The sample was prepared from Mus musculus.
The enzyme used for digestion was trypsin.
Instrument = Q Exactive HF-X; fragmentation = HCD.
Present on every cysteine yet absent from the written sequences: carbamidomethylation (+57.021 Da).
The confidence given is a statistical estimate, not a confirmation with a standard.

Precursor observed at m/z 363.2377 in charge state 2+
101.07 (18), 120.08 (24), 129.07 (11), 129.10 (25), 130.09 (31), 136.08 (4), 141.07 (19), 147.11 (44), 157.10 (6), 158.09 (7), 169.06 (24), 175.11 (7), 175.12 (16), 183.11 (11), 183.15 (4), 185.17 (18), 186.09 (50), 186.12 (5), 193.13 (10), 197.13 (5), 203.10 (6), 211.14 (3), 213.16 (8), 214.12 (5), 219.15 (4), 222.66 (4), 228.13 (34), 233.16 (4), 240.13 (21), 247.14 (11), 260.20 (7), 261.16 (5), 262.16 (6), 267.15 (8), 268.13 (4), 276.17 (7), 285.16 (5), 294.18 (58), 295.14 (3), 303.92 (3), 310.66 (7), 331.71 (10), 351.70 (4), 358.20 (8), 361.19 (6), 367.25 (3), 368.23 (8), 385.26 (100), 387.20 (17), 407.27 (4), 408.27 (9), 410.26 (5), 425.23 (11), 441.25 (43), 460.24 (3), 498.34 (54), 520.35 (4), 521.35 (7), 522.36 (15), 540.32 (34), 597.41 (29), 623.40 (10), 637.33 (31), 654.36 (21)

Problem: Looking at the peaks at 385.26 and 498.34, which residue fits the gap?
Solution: Peak-to-peak difference 113.08; matches leucine or isoleucine (L/I), residue mass 113.08.

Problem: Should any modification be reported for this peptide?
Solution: No, none.

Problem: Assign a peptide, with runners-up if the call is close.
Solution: GAVLPIR, 98%

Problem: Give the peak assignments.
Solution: {"101.07": "a2", "129.07": "b2", "158.09": "y1-NH3", "175.12": "y1", "228.13": "b3", "367.25": "y3-H2O", "368.23": "y3-NH3", "385.26": "y3", "498.34": "y4", "597.41": "y5"}

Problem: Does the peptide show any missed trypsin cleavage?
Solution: No missed cleavages.

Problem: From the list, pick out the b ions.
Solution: b2 and b3.

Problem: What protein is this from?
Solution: S-adenosylmethionine synthase isoform type-2 (Mat2a, Q3THS6), residues 193 to 199.

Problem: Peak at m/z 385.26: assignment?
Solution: What appears at m/z 385.26 is y3, namely the last 3 residues (PIR), charge 1+.